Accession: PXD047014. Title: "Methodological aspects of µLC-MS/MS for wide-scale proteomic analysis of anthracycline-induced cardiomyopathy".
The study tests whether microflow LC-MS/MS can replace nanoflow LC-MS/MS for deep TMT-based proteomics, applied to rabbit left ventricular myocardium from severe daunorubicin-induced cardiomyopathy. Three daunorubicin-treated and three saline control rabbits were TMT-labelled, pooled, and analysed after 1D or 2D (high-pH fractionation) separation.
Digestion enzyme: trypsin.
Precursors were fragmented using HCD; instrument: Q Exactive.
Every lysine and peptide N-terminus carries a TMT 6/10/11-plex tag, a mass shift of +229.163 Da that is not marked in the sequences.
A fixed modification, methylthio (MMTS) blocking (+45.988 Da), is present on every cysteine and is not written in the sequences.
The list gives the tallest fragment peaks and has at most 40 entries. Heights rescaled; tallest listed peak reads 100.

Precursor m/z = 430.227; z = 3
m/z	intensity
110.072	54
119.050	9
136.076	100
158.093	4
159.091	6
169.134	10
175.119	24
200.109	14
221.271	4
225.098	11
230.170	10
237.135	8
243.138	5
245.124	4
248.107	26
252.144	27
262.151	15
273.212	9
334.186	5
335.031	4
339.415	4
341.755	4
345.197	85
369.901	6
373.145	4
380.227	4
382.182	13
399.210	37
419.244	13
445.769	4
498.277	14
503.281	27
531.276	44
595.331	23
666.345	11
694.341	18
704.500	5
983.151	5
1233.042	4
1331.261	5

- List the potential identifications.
  DWYPVHSR, probability 99%

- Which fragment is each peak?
  110.072: imm H
136.076: imm Y
158.093: y1-NH3
159.091: imm W
175.119: y1
200.109: y3++
225.098: internal HS
230.170: whole tag
237.135: internal VH
245.124: y2-NH3
262.151: y2
334.186: internal PVH
345.197: b1
382.182: y3-NH3
399.210: y3
498.277: y4
503.281: a2
531.276: b2
595.331: y5
666.345: a3
694.341: b3

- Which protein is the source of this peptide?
  Heat shock protein beta-1 (HSPB1, G1T3V2), residues 21 to 28.

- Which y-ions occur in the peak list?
  y1, y2, y3, y4 and y5.